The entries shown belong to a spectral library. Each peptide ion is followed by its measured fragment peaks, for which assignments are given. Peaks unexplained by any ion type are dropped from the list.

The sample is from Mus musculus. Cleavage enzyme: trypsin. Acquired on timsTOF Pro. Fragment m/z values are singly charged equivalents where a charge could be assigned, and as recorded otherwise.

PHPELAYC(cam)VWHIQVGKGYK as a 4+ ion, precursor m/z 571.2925
• 411.22/11 <internal-PELA>
• 461.21/41 <b4>
• 464.23/15 <b11+++>
• 515.29/62 <y9++>
• 546.30/22 <a5>
• 574.30/100 <b5>
• 617.34/48 <a6>
• 645.34/53 <b6>
• 779.44/72 <y7>
• 892.53/76 <y8>
• 1029.59/28 <y9>
• 1215.65/14 <y10>
• 1474.75/97 <y12>
• 2048.07/69 <y17>
Chance of being right: 0.99